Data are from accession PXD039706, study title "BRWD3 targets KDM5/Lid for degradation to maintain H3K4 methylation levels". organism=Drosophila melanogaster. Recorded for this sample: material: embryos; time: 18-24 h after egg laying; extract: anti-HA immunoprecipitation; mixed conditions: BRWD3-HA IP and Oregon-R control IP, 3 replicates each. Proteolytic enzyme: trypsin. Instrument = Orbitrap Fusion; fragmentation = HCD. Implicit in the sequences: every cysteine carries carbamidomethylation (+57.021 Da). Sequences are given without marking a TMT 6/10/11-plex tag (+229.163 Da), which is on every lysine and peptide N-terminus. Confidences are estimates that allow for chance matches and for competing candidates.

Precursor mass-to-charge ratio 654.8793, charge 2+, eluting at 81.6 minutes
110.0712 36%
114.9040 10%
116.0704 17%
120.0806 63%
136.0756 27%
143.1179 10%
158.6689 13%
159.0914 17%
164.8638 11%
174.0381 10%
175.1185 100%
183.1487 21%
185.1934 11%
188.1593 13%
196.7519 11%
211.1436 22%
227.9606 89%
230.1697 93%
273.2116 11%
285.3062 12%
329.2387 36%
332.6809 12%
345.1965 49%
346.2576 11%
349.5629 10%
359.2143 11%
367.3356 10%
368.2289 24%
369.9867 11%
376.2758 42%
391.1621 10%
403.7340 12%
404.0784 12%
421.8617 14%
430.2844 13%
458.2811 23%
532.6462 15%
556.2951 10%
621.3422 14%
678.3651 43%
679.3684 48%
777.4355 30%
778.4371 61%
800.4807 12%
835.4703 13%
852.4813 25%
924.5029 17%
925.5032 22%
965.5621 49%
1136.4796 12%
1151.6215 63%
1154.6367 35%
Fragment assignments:
imm F	120.0806
imm Y	136.0756
y1	175.1185
whole tag	230.1697
b1	345.1965
y3-17	368.2289
a2	430.2844
b2	458.2811
b3	621.3422
b4	678.3651
b5	777.4355
b6	924.5029
Leading candidate: DLYGVFPLR [99%]
Molecular formula: C60[13C]4H98N13[15N]O15
Precursor error: -0.0 ppm
Explained intensity: 36%
Bond coverage: 7 of 8
From protein: DNA topoisomerase 2 (Top2, P15348)
Organism: Drosophila melanogaster
Precursor neutral mass: 1307.744 Da
Residues the ladder does not order: P7-L8